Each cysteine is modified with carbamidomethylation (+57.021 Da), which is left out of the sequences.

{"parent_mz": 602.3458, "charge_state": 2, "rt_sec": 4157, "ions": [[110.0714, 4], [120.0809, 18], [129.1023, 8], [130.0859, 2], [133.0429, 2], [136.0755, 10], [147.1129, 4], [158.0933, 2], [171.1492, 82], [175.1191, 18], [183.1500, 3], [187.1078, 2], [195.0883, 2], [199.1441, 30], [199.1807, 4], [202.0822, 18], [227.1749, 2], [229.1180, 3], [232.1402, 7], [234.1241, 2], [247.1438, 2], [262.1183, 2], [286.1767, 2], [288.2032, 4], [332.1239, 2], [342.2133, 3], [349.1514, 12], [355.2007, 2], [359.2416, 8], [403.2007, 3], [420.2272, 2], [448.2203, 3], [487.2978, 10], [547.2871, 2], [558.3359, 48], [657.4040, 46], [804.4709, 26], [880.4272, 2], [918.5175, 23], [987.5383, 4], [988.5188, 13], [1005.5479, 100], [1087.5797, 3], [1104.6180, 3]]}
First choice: VVSNFVAQAIR (0.50); alternatively VVSNFVAQALR (0.50)
Leucine and isoleucine cannot be told apart here.
Fragment matches under the best match: 120.08 [F immonium] | 158.09 [y1-NH3] | 171.15 [a2] | 175.12 [y1] | 187.11 [int. VS] | 199.14 [b2] | 202.08 [int. SN] | 234.12 [int. NF-CO] | 247.14 [int. FV] | 262.12 [int. NF] | 286.18 [b3] | 288.20 [y2] | 342.21 [y3-NH3] | 349.15 [int. SNF] | 359.24 [y3] | 448.22 [int. VSNF] | 487.30 [y4] | 547.29 [b5] | 558.34 [y5] | 657.40 [y6] | 804.47 [y7] | 918.52 [y8] | 987.54 [y9-H2O] | 988.52 [y9-NH3] | 1005.55 [y9] | 1087.58 [y10-NH3] | 1104.62 [y10]

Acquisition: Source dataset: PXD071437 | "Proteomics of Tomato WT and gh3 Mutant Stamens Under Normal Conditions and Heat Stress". Derived from Solanum lycopersicum. Sample conditions: strain: Micro-Tom; material: stamens from 10 mm floral buds. Proteolysis: trypsin. Acquired on Q Exactive.